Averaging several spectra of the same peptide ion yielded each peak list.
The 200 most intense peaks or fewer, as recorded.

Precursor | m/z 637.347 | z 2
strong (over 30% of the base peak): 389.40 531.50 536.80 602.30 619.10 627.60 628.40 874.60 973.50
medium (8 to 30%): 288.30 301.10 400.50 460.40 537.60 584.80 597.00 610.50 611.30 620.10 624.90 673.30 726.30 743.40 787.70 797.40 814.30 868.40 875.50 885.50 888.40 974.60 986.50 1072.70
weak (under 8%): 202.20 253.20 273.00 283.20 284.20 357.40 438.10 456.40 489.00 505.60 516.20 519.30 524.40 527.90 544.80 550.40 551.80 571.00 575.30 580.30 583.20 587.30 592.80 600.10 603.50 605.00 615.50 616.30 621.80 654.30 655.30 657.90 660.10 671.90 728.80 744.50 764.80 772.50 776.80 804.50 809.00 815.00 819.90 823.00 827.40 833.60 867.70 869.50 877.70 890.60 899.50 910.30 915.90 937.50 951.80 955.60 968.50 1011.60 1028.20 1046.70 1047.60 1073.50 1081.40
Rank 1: NSVVSNAAAATLR
Conf.: 99%
Modified residues: none
Intensity explained: 55%
Species: Schizosaccharomyces pombe
Residues whose order the peaks leave open: N1-S2, L12-R13
Marked peaks: 288.30 [y2], 389.40 [y3], 460.40 [y4], 531.50 [y5], 602.30 [y6], 673.30 [y7], 787.70 [y8], 874.60 [y9], 973.50 [y10], 1072.70 [y11], 536.80 [y11^2+], 202.20 [b2], 301.10 [b3], 400.50 [b4], 743.40 [b8], 814.30 [b9], 885.50 [b10], 986.50 [b11], 955.60 [y10-H2O], 283.20 [b3-H2O], 284.20 [b3-NH3], 654.30 [b7-H2O], 726.30 [b8-NH3], 797.40 [b9-NH3], 868.40 [b10-NH3], 968.50 [b11-H2O], 744.50 [b8 M+1], 869.50 [b10-NH3 M+1], 875.50 [y9 M+1], 974.60 [y10 M+1], 1073.50 [y11 M+1]

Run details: Organism(s): Schizosaccharomyces pombe. These are CID spectra. Fragment masses are of low resolution, good to about 0.5 m/z.